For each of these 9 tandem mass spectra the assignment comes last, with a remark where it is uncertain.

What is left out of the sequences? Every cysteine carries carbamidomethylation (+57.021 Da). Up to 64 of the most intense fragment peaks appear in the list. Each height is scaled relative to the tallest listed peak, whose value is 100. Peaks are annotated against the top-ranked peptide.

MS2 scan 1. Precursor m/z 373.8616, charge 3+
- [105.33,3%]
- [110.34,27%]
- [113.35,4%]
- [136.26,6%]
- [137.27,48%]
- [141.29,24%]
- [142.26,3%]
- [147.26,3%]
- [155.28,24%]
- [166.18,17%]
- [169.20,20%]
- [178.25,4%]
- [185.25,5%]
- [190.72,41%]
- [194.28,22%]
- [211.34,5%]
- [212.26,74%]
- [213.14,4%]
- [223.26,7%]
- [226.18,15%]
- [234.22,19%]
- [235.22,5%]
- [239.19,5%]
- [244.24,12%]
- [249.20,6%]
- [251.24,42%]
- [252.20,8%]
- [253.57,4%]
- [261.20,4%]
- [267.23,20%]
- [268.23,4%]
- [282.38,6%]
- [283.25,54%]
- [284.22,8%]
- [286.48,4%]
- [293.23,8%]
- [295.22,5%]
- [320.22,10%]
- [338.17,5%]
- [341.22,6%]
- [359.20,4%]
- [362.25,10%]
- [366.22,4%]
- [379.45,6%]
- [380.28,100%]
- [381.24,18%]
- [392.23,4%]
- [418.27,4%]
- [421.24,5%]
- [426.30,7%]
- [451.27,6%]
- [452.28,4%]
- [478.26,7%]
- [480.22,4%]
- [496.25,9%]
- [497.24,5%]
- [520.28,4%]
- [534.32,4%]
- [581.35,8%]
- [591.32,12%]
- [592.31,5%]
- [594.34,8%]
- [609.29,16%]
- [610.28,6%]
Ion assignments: 137.27 (y1-H2O+); 155.28 (y1+); 190.72 (b3++ or y4++); 194.28 (y2-H2O+); 212.26 (y2+); 223.26 (a2+); 226.18 (b4++); 251.24 (b2+); 283.25 (y3+); 380.28 (y4+ or b3+); 451.27 (b4+); 591.32 (b6-H2O+); 592.31 (b6-H2O+ isotope); 609.29 (b6+); 610.28 (b6+ isotope)
Plausible peptides:
- IHEATGMPAGK(+8.01): very strong, 99%
Bond coverage: 6 of 10

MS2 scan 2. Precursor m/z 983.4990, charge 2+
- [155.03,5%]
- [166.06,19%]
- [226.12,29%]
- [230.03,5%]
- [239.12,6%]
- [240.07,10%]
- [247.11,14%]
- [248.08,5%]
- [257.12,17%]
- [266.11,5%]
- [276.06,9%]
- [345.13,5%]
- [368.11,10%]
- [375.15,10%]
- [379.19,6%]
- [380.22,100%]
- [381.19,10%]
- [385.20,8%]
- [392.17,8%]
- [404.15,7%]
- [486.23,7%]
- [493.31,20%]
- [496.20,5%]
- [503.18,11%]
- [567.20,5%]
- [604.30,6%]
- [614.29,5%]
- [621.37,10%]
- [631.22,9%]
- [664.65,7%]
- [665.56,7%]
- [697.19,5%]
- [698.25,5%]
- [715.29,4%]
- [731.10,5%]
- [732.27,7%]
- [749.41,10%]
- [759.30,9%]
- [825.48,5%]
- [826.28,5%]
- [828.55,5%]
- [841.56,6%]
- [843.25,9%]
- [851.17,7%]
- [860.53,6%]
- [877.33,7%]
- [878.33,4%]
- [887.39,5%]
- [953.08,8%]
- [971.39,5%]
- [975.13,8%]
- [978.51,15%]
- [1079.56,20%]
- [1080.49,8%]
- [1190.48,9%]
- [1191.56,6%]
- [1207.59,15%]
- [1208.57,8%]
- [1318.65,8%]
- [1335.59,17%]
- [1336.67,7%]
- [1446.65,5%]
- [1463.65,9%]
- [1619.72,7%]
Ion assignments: 155.03 (y1+); 230.03 (b2-NH3+); 247.11 (b2+); 266.11 (y2-NH3+); 375.15 (b3+); 380.22 (y3+); 381.19 (y3+ isotope); 486.23 (b4-NH3+); 493.31 (y4+); 503.18 (b4+); 614.29 (b5-NH3+); 621.37 (y5+); 631.22 (b5+); 749.41 (y6+); 759.30 (b6+); 877.33 (y7+); 878.33 (y7+ isotope); 887.39 (b7+); 971.39 (b8-NH3+); 978.51 (y8+); 1079.56 (y9+); 1080.49 (y9+ isotope); 1207.59 (y10+); 1208.57 (y10+ isotope); 1318.65 (y11-NH3+); 1335.59 (y11+); 1336.67 (y11+ isotope); 1446.65 (y12-NH3+); 1463.65 (y12+)
Plausible peptides:
- VM(+15.99)QQQQQTTQQQLPQK(+8.01): very strong, 99%
Bond coverage: 13 of 15

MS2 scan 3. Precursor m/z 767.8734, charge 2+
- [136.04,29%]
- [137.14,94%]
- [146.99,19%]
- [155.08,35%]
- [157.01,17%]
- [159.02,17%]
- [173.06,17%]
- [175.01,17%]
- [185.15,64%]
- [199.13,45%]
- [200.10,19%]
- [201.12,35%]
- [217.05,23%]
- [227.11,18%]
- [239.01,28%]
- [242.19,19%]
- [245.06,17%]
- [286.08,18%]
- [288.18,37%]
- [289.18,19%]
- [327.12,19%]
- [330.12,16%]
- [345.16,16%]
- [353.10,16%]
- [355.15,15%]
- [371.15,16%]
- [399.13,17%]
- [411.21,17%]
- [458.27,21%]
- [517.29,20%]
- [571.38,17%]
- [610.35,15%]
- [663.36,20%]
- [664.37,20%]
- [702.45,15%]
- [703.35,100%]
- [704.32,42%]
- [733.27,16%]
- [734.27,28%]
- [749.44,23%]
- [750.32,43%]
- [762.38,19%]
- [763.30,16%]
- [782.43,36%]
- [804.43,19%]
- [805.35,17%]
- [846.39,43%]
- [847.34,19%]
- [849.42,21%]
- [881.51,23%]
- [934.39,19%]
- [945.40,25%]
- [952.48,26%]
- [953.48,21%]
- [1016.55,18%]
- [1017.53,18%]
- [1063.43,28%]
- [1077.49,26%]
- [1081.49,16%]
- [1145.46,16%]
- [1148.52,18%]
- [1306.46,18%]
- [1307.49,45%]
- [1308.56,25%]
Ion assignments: nothing assigned
Plausible peptides: unidentified

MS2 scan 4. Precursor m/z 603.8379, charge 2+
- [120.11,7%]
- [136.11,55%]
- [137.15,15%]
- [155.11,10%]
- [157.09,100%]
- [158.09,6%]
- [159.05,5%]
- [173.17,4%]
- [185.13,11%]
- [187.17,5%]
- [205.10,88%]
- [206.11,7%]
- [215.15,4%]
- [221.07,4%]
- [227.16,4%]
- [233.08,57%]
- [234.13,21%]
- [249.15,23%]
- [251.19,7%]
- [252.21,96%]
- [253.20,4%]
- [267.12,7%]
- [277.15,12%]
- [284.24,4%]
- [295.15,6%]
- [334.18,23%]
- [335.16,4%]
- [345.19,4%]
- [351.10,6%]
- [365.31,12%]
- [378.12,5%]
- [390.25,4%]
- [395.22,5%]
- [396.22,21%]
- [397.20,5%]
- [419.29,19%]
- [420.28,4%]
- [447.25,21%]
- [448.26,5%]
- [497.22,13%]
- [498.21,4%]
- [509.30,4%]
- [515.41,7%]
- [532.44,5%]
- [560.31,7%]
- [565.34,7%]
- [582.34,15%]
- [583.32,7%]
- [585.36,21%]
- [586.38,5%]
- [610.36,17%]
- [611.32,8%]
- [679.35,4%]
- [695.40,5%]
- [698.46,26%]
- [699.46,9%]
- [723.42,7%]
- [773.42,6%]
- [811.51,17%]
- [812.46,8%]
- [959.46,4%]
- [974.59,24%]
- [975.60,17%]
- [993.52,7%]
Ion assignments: 136.11 (immonium Y); 155.11 (y1+); 205.10 (a2+); 215.15 (b2-H2O+); 233.08 (b2+); 252.21 (y2+); 365.31 (y3+); 378.12 (b3-H2O+); 396.22 (b3+); 397.20 (b3+ isotope); 509.30 (b4+); 585.36 (y5+); 586.38 (y5+ isotope); 679.35 (b6+); 698.46 (y6+); 699.46 (y6+ isotope); 811.51 (y7+); 812.46 (y7+ isotope); 974.59 (y8+); 975.60 (y8+ isotope)
Plausible peptides:
- TMYLLGYIPK(+8.01): very strong, 99%
Bond coverage: 8 of 9

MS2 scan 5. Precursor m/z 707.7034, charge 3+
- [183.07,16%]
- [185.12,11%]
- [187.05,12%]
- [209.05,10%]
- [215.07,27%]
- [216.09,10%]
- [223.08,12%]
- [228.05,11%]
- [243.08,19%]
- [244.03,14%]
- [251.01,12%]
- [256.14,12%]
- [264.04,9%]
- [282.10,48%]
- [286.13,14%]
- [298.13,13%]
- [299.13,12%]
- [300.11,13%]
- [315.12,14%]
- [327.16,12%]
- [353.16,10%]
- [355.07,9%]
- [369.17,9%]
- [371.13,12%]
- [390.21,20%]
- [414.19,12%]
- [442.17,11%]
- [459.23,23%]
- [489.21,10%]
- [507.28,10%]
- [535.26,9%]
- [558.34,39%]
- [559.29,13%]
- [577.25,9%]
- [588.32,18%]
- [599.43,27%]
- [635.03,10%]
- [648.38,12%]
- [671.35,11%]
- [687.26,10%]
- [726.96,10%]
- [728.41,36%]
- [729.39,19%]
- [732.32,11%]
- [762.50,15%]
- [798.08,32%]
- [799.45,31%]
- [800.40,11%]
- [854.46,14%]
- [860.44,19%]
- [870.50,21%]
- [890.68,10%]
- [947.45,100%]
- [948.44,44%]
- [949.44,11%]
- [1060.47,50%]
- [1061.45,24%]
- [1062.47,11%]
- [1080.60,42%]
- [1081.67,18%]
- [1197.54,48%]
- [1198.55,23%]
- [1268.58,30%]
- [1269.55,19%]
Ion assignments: 185.12 (y1+); 228.05 (b3+); 282.10 (y2+); 315.12 (a4+); 414.19 (b5+); 558.34 (y4+); 559.29 (y4+ isotope); 599.43 (y11++); 635.03 (y12++); 726.96 (y14++); 732.32 (y6+); 762.50 (y15++); 798.08 (y16++); 854.46 (y17++); 860.44 (y8+); 947.45 (y9+); 948.44 (y9+ isotope); 1060.47 (y10+); 1197.54 (y11+); 1198.55 (y11+ isotope); 1268.58 (y12+); 1269.55 (y12+ isotope)
Plausible peptides:
- GAVDALAAALAHISGASSFEPR(+10.01): very strong, 99%
Bond coverage: 14 of 21

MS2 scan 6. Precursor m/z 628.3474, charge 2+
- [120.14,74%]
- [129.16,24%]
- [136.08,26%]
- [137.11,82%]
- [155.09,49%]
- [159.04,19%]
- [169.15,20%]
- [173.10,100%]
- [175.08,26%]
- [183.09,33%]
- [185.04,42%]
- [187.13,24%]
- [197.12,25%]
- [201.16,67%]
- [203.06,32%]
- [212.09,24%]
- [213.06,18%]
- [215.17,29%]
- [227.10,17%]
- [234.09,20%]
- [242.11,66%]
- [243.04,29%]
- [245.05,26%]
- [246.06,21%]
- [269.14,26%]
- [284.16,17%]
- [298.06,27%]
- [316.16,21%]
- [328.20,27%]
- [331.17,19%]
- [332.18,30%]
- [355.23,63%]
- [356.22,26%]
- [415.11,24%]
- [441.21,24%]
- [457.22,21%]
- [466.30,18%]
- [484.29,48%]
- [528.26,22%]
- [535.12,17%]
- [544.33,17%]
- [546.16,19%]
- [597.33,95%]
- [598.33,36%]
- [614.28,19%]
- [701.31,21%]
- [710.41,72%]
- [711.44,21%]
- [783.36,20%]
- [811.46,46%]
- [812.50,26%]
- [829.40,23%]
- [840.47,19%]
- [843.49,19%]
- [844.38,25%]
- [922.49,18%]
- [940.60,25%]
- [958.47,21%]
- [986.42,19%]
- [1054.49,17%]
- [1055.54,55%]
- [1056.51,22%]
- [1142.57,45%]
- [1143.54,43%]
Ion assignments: 137.11 (y1-H2O+); 155.09 (y1+); 173.10 (a2+); 183.09 (b2-H2O+); 201.16 (b2+); 242.11 (y2+); 298.06 (b3-H2O+); 316.16 (b3+); 355.23 (y3+); 484.29 (y4+); 528.26 (y9++ or b5-H2O+); 546.16 (b5+); 597.33 (y5+); 598.33 (y5+ isotope); 710.41 (y6+); 711.44 (y6+ isotope); 811.46 (y7+); 812.50 (y7+ isotope); 922.49 (y8-H2O+); 940.60 (y8+); 1055.54 (y9+); 1056.51 (y9+ isotope); 1142.57 (y10+)
Plausible peptides:
- LSDETLLEISK(+8.01): very strong, 99%
Bond coverage: 10 of 10

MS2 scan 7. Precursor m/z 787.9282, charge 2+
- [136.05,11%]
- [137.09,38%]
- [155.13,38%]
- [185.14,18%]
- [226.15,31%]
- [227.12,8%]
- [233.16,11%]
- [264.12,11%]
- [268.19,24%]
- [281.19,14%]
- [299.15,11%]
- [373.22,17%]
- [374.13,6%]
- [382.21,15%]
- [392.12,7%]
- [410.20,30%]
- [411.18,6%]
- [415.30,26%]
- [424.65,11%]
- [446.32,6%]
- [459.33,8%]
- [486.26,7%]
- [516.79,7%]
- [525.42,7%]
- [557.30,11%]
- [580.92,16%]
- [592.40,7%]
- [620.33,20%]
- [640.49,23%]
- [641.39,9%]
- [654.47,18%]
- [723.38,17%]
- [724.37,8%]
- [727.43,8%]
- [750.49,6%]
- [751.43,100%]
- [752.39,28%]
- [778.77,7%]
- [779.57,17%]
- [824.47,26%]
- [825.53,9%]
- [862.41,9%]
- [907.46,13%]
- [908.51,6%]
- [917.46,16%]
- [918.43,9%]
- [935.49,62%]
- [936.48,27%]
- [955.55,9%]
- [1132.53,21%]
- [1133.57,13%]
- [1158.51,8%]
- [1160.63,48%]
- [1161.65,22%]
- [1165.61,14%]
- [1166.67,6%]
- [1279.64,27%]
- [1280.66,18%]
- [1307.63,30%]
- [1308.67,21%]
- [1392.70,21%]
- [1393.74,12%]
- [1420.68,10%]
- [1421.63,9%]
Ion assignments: 137.09 (y1-H2O+); 155.13 (y1+); 264.12 (b2-NH3+); 268.19 (y2+); 281.19 (b2+); 382.21 (a3+); 392.12 (b3-H2O+); 410.20 (b3+); 411.18 (b3+ isotope); 415.30 (y3+); 459.33 (b8-H2O++); 516.79 (b9++); 525.42 (y4-H2O+); 580.92 (b10++); 592.40 (a5+); 620.33 (b5+); 640.49 (y5+); 641.39 (y5+ isotope); 654.47 (b11++); 723.38 (a6+); 727.43 (y6+); 751.43 (b6+); 752.39 (b6+ isotope); 824.47 (y7+); 825.53 (y7+ isotope); 907.46 (a8+); 917.46 (b8-H2O+); 935.49 (b8+); 936.48 (b8+ isotope); 955.55 (y8+); 1160.63 (b10+); 1161.65 (b10+ isotope); 1165.61 (y10+); 1166.67 (y10+ isotope); 1279.64 (a11+); 1307.63 (b11+); 1308.67 (b11+ isotope); 1392.70 (a12+); 1420.68 (b12+); 1421.63 (b12+ isotope)
Plausible peptides:
- NR(+10.01)EPLMPSPQFIK(+8.01): very strong, 99%
Bond coverage: 10 of 12

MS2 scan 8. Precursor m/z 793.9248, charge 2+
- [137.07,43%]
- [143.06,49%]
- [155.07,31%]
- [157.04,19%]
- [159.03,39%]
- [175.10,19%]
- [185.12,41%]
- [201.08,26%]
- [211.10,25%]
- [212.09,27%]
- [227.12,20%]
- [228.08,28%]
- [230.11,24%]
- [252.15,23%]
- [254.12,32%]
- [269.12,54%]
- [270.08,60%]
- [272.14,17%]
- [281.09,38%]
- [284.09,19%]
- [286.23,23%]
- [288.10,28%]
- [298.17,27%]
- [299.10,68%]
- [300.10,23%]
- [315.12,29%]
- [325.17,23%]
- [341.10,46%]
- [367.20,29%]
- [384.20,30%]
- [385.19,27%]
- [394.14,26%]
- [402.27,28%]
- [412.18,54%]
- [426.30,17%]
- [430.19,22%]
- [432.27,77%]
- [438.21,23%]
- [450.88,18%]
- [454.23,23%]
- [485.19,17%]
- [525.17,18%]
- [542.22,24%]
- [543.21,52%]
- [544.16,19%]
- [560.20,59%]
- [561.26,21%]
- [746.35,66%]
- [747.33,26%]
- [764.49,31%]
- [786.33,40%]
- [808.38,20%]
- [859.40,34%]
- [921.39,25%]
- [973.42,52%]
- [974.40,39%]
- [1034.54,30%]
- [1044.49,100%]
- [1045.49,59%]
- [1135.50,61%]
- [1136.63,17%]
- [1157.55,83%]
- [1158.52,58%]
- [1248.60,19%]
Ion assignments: 137.07 (y1-H2O+); 143.06 (b2+); 155.07 (y1+); 159.03 (immonium W); 212.09 (b3-H2O+); 230.11 (b3+); 252.15 (y2-NH3+); 269.12 (y2+); 299.10 (b4-H2O+); 402.27 (a5+); 412.18 (b5-H2O+); 430.19 (b5+); 432.27 (y3+); 525.17 (b6-H2O+); 542.22 (y4-H2O+); 543.21 (b6+); 544.16 (b6+ isotope); 560.20 (y4+); 561.26 (y4+ isotope); 746.35 (y5+); 747.33 (y5+ isotope); 859.40 (y6+); 973.42 (y7+); 974.40 (y7+ isotope); 1044.49 (y8+); 1045.49 (y8+ isotope); 1157.55 (y9+); 1158.52 (y9+ isotope)
Plausible peptides:
- AASSLLANLWQYNK(+8.01): very strong, 99%
Bond coverage: 11 of 13

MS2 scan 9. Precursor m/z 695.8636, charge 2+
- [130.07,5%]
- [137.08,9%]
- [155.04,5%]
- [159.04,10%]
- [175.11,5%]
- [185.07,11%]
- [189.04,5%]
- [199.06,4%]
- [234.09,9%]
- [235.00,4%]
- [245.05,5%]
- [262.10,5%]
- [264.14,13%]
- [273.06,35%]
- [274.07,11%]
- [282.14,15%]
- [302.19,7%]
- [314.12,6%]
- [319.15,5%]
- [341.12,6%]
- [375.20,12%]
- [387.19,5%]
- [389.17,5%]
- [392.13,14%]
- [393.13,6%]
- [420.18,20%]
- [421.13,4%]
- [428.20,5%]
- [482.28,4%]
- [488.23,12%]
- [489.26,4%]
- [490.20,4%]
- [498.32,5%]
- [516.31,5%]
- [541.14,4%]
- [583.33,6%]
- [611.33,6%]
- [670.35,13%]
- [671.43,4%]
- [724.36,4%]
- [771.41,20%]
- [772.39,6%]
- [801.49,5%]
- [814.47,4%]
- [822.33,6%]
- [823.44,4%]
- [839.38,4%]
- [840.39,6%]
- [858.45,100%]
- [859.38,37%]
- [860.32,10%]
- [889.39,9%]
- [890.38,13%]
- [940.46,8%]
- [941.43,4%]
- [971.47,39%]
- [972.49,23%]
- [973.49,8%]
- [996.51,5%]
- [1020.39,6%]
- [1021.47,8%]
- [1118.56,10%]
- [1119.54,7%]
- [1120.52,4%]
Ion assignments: 159.04 (b2+); 185.07 (y1+); 245.05 (a3+); 264.14 (y2-H2O+); 273.06 (b3+); 282.14 (y2+); 392.13 (a4+); 420.18 (b4+); 421.13 (b4+ isotope); 482.28 (y4+); 516.31 (b5-NH3+); 583.33 (y5+); 670.35 (y6+); 671.43 (y6+ isotope); 771.41 (y7+); 772.39 (y7+ isotope); 840.39 (y8-H2O+); 858.45 (y8+); 859.38 (y8+ isotope); 971.47 (y9+); 972.49 (y9+ isotope); 996.51 (b10+); 1118.56 (y10+); 1119.54 (y10+ isotope)
Plausible peptides:
- TGNFISTSTSLPR(+10.01): very strong, 99%
Bond coverage: 11 of 12

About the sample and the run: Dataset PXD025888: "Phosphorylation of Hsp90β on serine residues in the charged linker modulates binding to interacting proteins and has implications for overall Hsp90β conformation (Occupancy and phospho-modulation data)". Organism of origin: Homo sapiens. MS instrument: Orbitrap Fusion. Fragments were measured at unit resolution, so match them within 0.5 m/z.